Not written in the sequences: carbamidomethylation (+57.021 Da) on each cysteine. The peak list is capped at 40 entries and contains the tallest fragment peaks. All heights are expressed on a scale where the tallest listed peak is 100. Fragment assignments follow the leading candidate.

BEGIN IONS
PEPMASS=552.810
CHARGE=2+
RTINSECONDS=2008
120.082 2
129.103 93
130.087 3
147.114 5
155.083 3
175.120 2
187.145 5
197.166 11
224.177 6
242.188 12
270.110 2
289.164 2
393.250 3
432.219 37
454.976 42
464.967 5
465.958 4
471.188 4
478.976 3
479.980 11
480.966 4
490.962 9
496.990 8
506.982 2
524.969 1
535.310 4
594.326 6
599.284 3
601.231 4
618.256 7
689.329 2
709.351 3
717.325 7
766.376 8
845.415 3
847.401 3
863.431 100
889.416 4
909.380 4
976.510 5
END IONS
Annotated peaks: 147.114 -> y1; 393.250 -> y3; 594.326 -> y5; 709.351 -> y6; 766.376 -> y7; 863.431 -> y8; 432.219 -> y8++; 976.510 -> y9; 242.188 -> b2; 129.103 -> y1-H2O; 130.087 -> y1-NH3; 845.415 -> y8-H2O; 224.177 -> b2-H2O; 155.083 -> int. PG; 270.110 -> int. PGN[Deamidated]; 471.188 -> int. PGN[Deamidated]SN; 618.256 -> int. PGN[Deamidated]SNF; 120.082 -> imm(F)
Best hit: KIPGN[Deamidated]SNFVK (prob. 98%)
Molecular formula: C50H81N13O15; Measured neutral mass: 1103.605 Da

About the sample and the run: The specimen is from Homo sapiens. Digestion: trypsin. Fragmented using HCD.